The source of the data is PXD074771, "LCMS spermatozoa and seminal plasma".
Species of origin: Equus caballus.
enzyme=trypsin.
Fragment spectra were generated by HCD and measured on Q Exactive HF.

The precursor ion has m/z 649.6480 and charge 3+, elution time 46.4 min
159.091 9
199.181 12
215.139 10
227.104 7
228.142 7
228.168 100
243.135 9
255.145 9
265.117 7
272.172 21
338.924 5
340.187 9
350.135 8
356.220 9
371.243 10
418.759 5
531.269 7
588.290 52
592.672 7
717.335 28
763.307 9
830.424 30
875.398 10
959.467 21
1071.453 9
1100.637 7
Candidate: YEGWPELLELEGC[Carbamidomethyl]VPR (99%)
Modified residues: carbamidomethylation on C13
Molecular formula: C88H131N21O27S
Monoisotopic mass: 1945.9244 Da
Explained intensity: 61%
Backbone bonds with an ion: 9 of 15
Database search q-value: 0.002
Species: Equus caballus
Measured neutral mass: 1945.922 Da
Residues the ladder does not order: Y1-G3, W4-L7, P15-R16
Identified fragments:
588.290,y5
830.424,y7
717.335,y6
959.467,y8
272.172,y2
371.243,y3
875.398,b7
215.139,internal EL-CO
340.187,internal PEL
243.135,internal EL
255.145,y2-NH3
159.091,Imm-W
356.220,internal ELL
350.135,b3
265.117,a2
227.104,internal PE
531.269,y4